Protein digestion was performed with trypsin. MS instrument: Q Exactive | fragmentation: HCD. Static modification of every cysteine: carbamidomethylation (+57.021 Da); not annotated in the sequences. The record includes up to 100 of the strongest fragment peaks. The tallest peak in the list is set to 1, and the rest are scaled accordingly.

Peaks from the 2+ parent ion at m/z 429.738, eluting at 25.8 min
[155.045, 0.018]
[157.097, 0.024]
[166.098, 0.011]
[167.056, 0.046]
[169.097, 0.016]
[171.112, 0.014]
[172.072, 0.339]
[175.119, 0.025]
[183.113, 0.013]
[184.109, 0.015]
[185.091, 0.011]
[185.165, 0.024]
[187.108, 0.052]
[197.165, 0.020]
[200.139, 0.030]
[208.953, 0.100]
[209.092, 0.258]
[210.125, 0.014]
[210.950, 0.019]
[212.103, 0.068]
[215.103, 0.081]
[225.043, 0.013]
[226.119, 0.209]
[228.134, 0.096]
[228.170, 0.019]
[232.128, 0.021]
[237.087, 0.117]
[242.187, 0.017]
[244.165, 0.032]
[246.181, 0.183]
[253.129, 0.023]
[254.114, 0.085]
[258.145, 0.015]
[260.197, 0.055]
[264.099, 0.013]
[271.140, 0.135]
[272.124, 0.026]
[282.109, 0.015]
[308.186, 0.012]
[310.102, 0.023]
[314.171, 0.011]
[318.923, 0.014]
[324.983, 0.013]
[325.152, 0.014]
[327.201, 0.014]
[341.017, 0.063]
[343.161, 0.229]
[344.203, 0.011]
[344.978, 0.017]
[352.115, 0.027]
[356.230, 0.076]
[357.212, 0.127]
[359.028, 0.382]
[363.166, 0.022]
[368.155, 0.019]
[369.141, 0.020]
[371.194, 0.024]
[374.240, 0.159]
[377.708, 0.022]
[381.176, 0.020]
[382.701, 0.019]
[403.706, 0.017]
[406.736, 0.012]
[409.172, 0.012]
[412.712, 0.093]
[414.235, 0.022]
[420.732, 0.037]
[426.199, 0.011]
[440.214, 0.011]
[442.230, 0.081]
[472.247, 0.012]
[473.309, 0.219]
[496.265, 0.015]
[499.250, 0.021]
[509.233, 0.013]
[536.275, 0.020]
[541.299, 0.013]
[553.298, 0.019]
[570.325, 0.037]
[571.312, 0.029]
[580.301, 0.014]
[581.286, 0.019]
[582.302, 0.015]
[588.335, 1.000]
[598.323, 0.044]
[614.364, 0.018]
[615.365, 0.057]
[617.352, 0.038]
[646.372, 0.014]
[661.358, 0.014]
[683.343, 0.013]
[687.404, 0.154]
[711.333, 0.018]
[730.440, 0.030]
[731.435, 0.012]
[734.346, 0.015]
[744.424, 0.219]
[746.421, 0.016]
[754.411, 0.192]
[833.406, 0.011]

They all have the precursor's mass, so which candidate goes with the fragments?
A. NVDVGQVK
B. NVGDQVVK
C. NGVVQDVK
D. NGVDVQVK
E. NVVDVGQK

(D)

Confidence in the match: almost certain, 99%
Labelled peaks:
- 246.181: y2
- 374.240: y3
- 473.309: y4
- 588.335: y5
- 687.404: y6
- 344.203: y6 2+
- 744.424: y7
- 172.072: b2
- 271.140: b3
- 228.170: y2-H2O
- 356.230: y3-H2O
- 357.212: y3-NH3
- 570.325: y5-H2O
- 571.312: y5-NH3
- 155.045: b2-NH3
- 253.129: b3-H2O
- 254.114: b3-NH3
- 368.155: b4-H2O
- 369.141: b4-NH3
- 420.732: parent-H2O 2+
- 157.097: int. GV
- 187.108: int. VD-CO
- 200.139: int. VQ-CO
- 215.103: int. VD
- 228.134: int. VQ
- 272.124: int. GVD
- 314.171: int. VDV
- 327.201: int. VQV
- 343.161: int. DVQ
- 371.194: int. GVDV
- 442.230: int. VDVQ